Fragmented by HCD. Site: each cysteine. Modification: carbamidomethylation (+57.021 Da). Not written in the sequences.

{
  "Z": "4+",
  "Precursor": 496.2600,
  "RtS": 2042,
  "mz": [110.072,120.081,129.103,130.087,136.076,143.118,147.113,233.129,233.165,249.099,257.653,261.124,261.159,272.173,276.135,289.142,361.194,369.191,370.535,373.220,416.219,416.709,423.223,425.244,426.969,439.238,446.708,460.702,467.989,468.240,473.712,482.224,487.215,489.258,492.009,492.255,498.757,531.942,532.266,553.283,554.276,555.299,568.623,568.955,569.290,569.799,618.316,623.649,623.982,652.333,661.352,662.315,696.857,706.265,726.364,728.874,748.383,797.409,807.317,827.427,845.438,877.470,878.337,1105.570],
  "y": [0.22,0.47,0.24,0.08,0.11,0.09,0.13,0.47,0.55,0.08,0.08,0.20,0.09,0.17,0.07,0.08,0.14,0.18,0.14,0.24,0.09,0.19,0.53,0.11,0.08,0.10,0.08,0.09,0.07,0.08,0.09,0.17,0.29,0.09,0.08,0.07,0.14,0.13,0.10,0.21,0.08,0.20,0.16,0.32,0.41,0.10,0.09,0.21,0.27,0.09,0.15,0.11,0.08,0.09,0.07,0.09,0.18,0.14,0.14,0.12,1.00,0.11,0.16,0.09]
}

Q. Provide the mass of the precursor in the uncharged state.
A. The calculation (m/z − 1.00728) × 4 returns 1981.011 Da.

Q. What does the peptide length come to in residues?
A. 16 residues.

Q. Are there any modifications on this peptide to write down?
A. No, none to report.

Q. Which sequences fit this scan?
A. LFQHLTHPYPSEEQKK (0.99)

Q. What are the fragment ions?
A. imm H 110.072, imm F 120.081, y1-H2O 129.103, y1-NH3 130.087, imm Y 136.076, y1 147.113, int(PY-CO) 233.129, a2 233.165, y4-H2O++ 257.653, int(PY) 261.124, b2 261.159, int(FQ) 276.135, y9+++ 369.191, y7++ 423.223, b7++ 439.238, y15++++ 467.989, y15++++ iso1 468.240, int(HLTH) 489.258, prec-NH3++++ 492.009, prec-NH3++++ iso1 492.255, y13+++ 531.942, y9++ 553.283, b9++ 569.290, y15+++ 623.649, y15+++ iso1 623.982, b11-H2O++ 652.333, y5 661.352, y12++ 728.874, y6 748.383, y13++ 797.409, y7-H2O 827.427, y7 845.438, b7 877.470, y9 1105.570